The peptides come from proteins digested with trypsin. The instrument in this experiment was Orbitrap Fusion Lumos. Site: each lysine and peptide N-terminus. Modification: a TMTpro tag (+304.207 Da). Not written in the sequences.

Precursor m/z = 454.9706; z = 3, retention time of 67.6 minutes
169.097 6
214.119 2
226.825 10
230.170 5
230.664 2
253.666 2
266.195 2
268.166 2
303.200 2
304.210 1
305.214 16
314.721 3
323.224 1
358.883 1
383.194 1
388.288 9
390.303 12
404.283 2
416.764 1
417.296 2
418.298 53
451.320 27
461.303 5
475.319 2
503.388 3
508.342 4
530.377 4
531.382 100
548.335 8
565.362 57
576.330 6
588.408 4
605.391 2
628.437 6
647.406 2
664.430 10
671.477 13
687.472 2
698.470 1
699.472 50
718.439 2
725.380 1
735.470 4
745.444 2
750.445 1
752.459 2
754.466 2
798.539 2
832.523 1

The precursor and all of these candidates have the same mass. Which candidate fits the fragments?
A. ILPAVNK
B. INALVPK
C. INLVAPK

Choose A, ILPAVNK. Ion types: b and y; matched: 11 for A, 2 for B and 2 for C.

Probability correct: 99%
Peak labels: 169.097: int. PA | 214.119: int. VN | 268.166: int. PAV | 305.214: cleaved tag | 390.303: a1 | 416.764: y5^2 | 418.298: b1 | 451.320: y1 | 503.388: a2 | 531.382: b2 | 548.335: y2-17 | 565.362: y2 | 628.437: b3 | 647.406: y3-17 | 664.430: y3 | 671.477: a4 | 699.472: b4 | 718.439: y4-17 | 735.470: y4 | 798.539: b5 | 832.523: y5